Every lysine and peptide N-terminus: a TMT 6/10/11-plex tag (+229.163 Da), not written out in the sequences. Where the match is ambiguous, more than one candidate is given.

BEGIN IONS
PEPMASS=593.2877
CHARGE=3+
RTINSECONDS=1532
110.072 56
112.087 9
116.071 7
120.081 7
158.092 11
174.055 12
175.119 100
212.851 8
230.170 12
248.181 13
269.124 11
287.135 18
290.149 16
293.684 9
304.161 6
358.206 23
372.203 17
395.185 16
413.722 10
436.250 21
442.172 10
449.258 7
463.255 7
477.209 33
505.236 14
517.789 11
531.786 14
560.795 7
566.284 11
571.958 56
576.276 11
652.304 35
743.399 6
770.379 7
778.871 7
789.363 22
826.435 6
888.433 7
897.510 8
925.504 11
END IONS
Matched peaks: 110.072 = Imm-H, 112.087 = Imm-R-NH3, 120.081 = Imm-F, 158.092 = y1-NH3, 175.119 = y1, 230.170 = intact tag, 290.149 = y2, 372.203 = b4++, 395.185 = y6++, 505.236 = y4, 571.958 = prec-CH4SO+++, 652.304 = y5, 743.399 = b4, 789.363 = y6, 826.435 = b5-CH4SO, 888.433 = y7, 925.504 = b6-CH4SO
Putative peptide: RNNEM(+15.99)VHFNTDR, 99%
Molecular formula: C70[13C]4H117N24[15N]O24S; Explained intensity: 60%; Backbone bonds with an ion: 7 of 11; From protein: Myotilin (MYOT, A0A9L0SLA5); Position in protein: 694-705; Precursor neutral mass: 1776.841 Da; Residues the ladder does not order: R1-E4, N9-T10

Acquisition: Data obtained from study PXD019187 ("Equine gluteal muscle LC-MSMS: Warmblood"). The sample was sourced from Equus caballus. The study asks which molecular changes drive myofibrillar myopathy (MFM) in Warmblood horses. Gluteus medius biopsies from 5 MFM and 4 control Warmblood horses were profiled by TMT10 quantitative proteomics alongside a separate mRNA-seq dataset. Protease used: trypsin. Instrument = Q Exactive HF.